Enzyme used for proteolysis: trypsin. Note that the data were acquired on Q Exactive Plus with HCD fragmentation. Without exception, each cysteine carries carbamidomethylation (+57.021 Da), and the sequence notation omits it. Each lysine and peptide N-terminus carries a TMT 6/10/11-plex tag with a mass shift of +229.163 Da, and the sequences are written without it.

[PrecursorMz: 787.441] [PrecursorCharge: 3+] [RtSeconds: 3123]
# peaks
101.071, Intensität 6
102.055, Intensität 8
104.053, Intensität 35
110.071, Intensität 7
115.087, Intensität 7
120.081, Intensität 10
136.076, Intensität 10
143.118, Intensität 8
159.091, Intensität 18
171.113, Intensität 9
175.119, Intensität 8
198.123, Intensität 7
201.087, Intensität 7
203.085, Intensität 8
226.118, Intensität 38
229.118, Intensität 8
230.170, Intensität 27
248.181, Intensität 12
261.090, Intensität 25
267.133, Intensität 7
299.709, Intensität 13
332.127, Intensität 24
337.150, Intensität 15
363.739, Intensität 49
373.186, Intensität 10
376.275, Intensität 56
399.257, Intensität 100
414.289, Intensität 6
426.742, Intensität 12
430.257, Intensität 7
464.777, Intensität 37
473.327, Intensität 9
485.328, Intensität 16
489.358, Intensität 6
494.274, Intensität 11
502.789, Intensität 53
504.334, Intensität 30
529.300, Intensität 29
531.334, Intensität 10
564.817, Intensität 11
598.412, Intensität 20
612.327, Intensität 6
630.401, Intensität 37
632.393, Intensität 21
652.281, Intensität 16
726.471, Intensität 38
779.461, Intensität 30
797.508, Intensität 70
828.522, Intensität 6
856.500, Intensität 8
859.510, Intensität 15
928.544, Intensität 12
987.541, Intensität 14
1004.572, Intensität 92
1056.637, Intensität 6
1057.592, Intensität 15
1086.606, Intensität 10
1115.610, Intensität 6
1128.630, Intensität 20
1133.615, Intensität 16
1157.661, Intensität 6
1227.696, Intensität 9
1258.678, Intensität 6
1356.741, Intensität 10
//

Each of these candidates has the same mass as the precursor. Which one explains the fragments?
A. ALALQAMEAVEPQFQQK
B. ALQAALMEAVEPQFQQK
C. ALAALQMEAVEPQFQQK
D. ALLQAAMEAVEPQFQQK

Answer A: ALALQAMEAVEPQFQQK. b and y ions that find a matching peak: 17 for A, 14 for B, 15 for C and 15 for D.

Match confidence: 99%
Assignments: 376.275 [y_1]; 504.334 [y_2]; 632.393 [y_3]; 779.461 [y_4]; 1004.572 [y_6]; 502.789 [y_6²⁺]; 1133.615 [y_7]; 414.289 [b_2]; 485.328 [b_3]; 598.412 [b_4]; 726.471 [b_5]; 797.508 [b_6]; 928.544 [b_7]; 1057.592 [b_8]; 1128.630 [b_9]; 1227.696 [b_10]; 1356.741 [b_11]; 987.541 [y_6-NH3]; 494.274 [y_6-NH3²⁺]; 1115.610 [y_7-H2O]; 143.118 [int. AV-CO]; 171.113 [int. AV]; 198.123 [int. PQ-CO]; 201.087 [int. EA]; 203.085 [int. AM]; 226.118 [int. PQ]; 229.118 [int. VE]; 261.090 [int. ME]; 332.127 [int. AME]; 373.186 [int. PQF]; 101.071 [imm. Q]; 102.055 [imm. E]; 104.053 [imm. M]; 120.081 [imm. F]; 230.170 [intact tag]